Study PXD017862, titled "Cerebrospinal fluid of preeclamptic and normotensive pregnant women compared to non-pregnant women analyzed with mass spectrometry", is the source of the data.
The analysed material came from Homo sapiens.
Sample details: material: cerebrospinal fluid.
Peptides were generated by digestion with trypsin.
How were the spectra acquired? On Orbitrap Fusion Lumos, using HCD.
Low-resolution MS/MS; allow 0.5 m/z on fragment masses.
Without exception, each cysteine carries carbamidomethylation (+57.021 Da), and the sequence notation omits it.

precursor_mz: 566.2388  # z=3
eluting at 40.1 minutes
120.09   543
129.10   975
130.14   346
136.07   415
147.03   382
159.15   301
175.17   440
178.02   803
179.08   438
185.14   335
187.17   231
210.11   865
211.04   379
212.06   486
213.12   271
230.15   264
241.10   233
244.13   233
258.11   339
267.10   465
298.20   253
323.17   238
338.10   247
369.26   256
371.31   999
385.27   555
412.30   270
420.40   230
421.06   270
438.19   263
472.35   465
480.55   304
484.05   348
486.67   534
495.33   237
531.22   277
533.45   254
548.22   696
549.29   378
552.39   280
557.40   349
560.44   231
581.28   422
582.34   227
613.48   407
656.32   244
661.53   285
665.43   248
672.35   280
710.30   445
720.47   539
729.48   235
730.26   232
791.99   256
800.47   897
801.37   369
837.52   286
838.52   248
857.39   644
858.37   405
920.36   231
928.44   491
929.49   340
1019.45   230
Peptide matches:
- PCVDCHAFEFMQR | 0.99
Elemental formula: C72H105N21O21S3
Monoisotopic mass: 1695.6956 Da
Error: -0.6 ppm
Intensity explained: 31%
Bonds covered: 9 of 12
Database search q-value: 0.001
Source protein: NELL2-interacting cell ontogeny regulator 1 (NICOL1, Q5BLP8)
Taxon: Homo sapiens
Observed mass: 1695.695 Da
Stretches of unproven order: V3-D4, F10-Q12
Peak labels: immonium F = 120.09 | y1 = 175.17 | a2 = 230.15 | b2 = 258.11 | b6++ = 385.27 | y6-H2O++ or b7++ = 420.40 | y11+++ = 480.55 | y8++ = 533.45 | prec-H2O+++ = 560.44 | y4 = 581.28 | y9++ = 613.48 | y5 = 710.30 | y11++ = 720.47 | y12++ = 800.47 | y6 = 857.39 | y6 isotope = 858.37 | y7 = 928.44 | y7 isotope = 929.49